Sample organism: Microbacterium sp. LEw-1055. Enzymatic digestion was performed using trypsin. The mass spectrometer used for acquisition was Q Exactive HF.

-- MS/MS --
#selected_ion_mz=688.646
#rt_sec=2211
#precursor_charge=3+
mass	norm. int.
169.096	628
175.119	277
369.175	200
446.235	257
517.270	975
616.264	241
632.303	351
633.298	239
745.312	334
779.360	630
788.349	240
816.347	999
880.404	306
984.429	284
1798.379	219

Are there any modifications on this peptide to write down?
No reportable modification.

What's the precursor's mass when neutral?
Mass (neutral) 2062.916 Da, computed as (m/z − 1.00728) × 3.

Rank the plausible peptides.
ASRADDEAPAAETFDASPSR - very strong

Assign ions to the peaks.
816.347 [b8], 517.270 [y5], 779.360 [y7], 169.096 [int. AP], 632.303 [y6], 745.312 [b7], 880.404 [y8], 984.429 [b10], 175.119 [y1], 446.235 [y4], 616.264 [b6], 788.349 [a8], 369.175 [int. EAPA]

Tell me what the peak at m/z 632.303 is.
m/z: 632.303 | Ion: y6 | Description: the last 6 residues (DASPSR), charge 1+

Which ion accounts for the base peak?
For m/z 816.347, the assignment is b8: the first 8 residues (ASRADDEA), charge 1+.

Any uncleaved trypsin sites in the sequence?
The number of missed sites is 1: after R3.

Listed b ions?
b6, b7, b8 and b10.